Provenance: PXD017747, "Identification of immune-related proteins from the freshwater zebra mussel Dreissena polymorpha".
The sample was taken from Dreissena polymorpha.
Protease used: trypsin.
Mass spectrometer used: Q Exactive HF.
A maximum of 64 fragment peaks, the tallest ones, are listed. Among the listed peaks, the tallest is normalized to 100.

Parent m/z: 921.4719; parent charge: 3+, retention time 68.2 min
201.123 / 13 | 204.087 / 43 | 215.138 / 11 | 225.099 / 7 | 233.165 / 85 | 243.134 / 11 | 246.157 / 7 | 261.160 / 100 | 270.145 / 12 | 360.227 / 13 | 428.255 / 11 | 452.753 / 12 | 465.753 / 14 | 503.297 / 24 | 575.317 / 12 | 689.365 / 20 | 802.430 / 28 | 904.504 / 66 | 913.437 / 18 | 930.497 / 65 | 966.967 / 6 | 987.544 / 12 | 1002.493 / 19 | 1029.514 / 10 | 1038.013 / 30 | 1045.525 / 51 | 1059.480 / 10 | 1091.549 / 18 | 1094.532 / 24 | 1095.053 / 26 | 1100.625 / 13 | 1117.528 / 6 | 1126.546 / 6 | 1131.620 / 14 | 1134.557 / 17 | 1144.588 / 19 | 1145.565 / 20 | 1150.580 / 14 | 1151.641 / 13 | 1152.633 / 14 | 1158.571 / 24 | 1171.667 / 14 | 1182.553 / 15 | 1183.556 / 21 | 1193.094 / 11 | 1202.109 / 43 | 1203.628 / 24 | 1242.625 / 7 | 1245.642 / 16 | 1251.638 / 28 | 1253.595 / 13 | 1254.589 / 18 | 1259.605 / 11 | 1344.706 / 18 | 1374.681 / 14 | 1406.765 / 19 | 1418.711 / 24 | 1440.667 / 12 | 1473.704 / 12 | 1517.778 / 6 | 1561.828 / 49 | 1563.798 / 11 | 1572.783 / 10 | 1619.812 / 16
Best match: FLVSQLAAGRMEDVTVDGALADREAK
Probability correct: 90%
Calculated mass: 2761.4069 Da; Precursor error: -4.7 ppm; Explained intensity: 50%; Cleavages seen: 15 of 25; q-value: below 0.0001; Source protein: Annexin (DPMN_055249, A0A9D4HQH4); Protein's organism: Dreissena polymorpha; Neutral mass: 2761.394 Da
Annotation: {"y2-NH3": 201.123, "a2": 233.165, "b2": 261.160, "b3": 360.227, "y9++": 465.753, "y4": 503.297, "b5": 575.317, "y6": 689.365, "y7": 802.430, "y9": 930.497, "y18++": 966.967, "y19++": 1002.493, "y20++": 1038.013, "y10": 1045.525, "y11": 1144.588, "y22++": 1158.571, "y23-H2O++": 1193.094, "y23++": 1202.109, "y24-H2O++": 1242.625, "y12": 1245.642, "y24++": 1251.638, "y13": 1344.706, "b13": 1418.711, "b14": 1517.778}